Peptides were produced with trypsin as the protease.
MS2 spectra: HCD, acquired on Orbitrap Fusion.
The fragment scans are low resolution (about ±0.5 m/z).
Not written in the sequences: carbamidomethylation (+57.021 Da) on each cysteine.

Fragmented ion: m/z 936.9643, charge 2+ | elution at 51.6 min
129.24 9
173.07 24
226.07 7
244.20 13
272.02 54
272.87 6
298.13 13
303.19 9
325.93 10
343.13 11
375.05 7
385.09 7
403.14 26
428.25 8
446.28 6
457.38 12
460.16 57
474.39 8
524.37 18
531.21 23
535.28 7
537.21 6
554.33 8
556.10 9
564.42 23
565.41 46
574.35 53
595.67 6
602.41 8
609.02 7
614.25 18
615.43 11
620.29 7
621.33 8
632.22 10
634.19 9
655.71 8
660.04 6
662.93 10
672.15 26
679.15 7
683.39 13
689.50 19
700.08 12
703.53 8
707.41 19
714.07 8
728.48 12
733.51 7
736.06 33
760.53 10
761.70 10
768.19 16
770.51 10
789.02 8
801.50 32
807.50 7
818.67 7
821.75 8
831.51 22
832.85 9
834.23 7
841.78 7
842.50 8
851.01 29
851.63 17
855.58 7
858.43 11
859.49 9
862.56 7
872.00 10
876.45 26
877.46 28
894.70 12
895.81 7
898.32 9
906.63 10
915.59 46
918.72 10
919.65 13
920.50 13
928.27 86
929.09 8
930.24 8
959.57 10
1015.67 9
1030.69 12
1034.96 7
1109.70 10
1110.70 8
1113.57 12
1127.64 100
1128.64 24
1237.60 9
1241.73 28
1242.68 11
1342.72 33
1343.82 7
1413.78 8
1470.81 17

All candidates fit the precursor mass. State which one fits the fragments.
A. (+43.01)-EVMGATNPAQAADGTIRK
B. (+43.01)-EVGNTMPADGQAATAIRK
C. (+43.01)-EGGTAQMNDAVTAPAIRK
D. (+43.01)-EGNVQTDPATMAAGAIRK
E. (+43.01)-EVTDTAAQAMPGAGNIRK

A, which is (+43.01)-EVMGATNPAQAADGTIRK.

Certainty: probable
Fragment matches:
303.19 y2
574.35 y5
689.50 y6
760.53 y7
831.51 y8
959.57 y9
1030.69 y10
1127.64 y11
564.42 y11++
1241.73 y12
621.33 y12++
1342.72 y13
672.15 y13++
1413.78 y14
707.41 y14++
1470.81 y15
736.06 y15++
801.50 y16++
851.01 y17++
173.07 b1
272.02 b2
403.14 b3
460.16 b4
531.21 b5
632.22 b6
1113.57 b11
385.09 b3-H2O
614.25 b6-H2O
244.20 a2
375.05 a3
928.27 precursor-H2O++
1128.64 y11 M+1
1242.68 y12 M+1
1343.82 y13 M+1